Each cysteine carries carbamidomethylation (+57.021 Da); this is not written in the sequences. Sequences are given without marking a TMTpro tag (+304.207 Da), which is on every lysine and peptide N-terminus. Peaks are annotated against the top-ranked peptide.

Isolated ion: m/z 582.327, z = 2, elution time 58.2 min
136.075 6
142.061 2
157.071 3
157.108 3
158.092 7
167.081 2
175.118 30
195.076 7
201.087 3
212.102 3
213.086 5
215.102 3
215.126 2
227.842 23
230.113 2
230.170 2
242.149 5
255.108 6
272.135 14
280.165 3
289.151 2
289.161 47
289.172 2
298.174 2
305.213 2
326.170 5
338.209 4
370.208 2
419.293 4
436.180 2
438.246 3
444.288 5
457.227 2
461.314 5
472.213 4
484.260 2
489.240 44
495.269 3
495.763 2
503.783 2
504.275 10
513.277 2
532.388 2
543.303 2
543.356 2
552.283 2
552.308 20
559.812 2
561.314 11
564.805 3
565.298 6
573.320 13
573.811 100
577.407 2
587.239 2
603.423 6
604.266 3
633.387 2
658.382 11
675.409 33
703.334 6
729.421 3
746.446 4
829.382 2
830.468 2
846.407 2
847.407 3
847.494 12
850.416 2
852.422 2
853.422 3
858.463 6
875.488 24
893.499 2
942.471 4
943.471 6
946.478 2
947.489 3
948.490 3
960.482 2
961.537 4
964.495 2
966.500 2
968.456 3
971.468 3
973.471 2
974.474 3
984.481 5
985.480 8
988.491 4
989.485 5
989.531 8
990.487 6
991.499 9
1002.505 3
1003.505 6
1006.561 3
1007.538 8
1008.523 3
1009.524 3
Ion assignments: 175.12 [y1]; 289.16 [y2]; 489.24 [y4]; 604.27 [y5]; 703.33 [y6]; 461.31 [b1]; 675.41 [b3]; 746.45 [b4]; 875.49 [b5]; 438.25 [b5++]; 989.53 [b6]; 495.27 [b6++]; 157.11 [y1-H2O]; 158.09 [y1-NH3]; 272.14 [y2-NH3]; 472.21 [y4-NH3]; 587.24 [y5-NH3]; 543.36 [b2-NH3]; 658.38 [b3-NH3]; 729.42 [b4-NH3]; 858.46 [b5-NH3]; 532.39 [a2]; 847.49 [a5]; 961.54 [a6]; 573.32 [precursor-H2O++]; 573.81 [precursor-NH3++]; 201.09 [int AE]; 215.10 [int VD]; 305.21 [cleaved tag]
Peptide call: RVDAENR (99%)
Calculated mass: 1162.6379 Da; Matched intensity: 59%; Cleavages seen: 6 of 6; Observed mass: 1162.639 Da

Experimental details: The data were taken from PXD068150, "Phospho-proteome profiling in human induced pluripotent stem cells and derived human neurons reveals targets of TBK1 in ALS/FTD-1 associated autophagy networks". Sample from Homo sapiens. Conditions of this sample: method: TMTpro 18-plex, Orbitrap HCD MS2. Enzymatic digestion was performed using trypsin. Precursors were fragmented using HCD.